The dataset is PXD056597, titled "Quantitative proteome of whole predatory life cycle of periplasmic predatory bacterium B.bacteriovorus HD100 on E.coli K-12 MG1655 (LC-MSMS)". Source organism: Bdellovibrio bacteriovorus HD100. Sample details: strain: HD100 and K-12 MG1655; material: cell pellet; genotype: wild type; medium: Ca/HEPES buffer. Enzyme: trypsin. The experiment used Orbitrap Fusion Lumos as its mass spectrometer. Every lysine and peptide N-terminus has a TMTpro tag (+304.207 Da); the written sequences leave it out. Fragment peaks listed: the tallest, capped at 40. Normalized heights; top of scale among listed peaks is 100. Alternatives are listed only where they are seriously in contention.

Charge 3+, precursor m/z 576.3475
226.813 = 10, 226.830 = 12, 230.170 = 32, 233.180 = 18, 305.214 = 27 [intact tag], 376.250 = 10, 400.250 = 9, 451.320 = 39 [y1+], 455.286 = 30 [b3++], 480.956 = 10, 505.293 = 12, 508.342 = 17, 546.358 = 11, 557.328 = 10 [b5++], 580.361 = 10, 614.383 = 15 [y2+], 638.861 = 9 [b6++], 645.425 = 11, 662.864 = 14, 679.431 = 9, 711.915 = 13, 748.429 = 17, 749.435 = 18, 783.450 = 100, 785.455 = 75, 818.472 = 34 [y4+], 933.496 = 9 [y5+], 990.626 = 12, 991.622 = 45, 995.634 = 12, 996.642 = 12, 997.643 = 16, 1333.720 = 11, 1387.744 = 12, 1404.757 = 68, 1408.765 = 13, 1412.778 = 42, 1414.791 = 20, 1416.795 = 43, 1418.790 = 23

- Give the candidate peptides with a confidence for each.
  GKDGFYK
Assignment confidence: almost certain, 99%

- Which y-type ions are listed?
  y1, y2, y4 and y5.

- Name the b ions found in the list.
  b3, b5 and b6.

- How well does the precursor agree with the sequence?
  m/z calculated: 576.3485. Resulting error: -1.7 ppm.